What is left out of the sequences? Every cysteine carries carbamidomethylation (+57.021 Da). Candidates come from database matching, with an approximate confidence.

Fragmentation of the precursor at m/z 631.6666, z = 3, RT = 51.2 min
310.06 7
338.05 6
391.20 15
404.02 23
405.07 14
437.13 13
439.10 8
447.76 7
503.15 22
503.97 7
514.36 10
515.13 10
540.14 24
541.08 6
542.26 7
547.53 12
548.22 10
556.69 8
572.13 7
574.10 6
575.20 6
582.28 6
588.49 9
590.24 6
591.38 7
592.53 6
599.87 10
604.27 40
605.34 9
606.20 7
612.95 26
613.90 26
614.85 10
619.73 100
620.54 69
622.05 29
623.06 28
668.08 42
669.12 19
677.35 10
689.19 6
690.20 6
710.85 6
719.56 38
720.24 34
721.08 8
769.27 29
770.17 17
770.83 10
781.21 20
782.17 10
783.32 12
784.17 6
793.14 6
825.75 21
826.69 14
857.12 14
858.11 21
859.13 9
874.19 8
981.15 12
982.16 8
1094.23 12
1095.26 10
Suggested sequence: ELIVGKDDELLQTEYK (99%)
Modifications: none; Calculated mass: 1891.9779 Da; Mass error: +0.1 ppm; Bond coverage: 9 of 15; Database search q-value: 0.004; Precursor neutral mass: 1891.978 Da
Annotated peaks: y5+ (668.08), b11-H2O++ (604.27), y12++ (719.56), y13++ (769.27), y4+ (540.14), y14++ (825.75), y6+ (781.21), y5+ iso1 (669.12), y6++ (391.20), b4-H2O+ (437.13), b14-H2O++ (783.32), y6+ iso1 (782.17), b12++ (677.35), y3+ (439.10), b10++ (556.69), y7++ (447.76), y2+ (310.06), y4+ iso1 (541.08), b3-H2O+ (338.05), y12-H2O++ (710.85)

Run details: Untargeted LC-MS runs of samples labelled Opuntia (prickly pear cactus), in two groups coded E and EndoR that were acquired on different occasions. The proteins were cleaved with trypsin. MS2 fragmentation method: CID. Fragments were measured at unit resolution, so match them within 0.5 m/z.